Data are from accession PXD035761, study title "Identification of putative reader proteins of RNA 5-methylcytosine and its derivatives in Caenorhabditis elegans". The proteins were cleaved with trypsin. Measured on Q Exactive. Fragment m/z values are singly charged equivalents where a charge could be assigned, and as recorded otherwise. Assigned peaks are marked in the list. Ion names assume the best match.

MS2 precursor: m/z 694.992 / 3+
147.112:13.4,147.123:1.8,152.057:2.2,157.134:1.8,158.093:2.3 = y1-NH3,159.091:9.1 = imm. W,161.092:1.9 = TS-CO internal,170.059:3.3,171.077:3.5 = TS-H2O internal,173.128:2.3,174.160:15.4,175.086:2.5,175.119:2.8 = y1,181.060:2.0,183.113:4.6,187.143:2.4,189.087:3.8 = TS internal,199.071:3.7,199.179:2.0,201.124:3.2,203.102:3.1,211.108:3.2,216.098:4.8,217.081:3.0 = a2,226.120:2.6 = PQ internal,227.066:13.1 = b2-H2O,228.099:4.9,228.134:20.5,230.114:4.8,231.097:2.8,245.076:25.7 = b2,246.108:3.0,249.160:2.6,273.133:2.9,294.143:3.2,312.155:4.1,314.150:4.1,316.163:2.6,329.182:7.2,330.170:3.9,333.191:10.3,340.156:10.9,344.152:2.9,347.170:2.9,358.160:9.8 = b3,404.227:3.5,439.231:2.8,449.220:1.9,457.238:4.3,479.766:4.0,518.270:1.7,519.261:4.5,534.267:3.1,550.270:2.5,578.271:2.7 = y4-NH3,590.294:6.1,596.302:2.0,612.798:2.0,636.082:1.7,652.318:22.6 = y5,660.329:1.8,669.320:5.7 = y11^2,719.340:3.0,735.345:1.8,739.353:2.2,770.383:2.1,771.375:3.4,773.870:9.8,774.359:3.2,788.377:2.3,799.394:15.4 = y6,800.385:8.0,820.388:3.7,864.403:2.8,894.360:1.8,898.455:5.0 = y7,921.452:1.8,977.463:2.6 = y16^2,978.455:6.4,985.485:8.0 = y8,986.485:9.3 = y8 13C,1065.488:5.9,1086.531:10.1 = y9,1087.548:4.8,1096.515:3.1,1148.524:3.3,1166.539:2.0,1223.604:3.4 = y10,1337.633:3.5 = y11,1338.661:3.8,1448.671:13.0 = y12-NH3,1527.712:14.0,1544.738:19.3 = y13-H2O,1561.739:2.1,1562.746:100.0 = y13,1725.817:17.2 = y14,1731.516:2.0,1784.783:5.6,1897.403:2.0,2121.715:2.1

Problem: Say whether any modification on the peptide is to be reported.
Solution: No modifications to list.

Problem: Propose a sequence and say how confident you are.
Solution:
1. EDIYPQNHTSVFGSFWR (confidence 0.99)

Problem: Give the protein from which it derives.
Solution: Pre-mRNA-splicing factor SLU7 (sluh-7, Q21278), residues 397 to 413.

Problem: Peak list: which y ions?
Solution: y1, y5, y6, y7, y8, y9, y10, y11, y13, y14 and y16.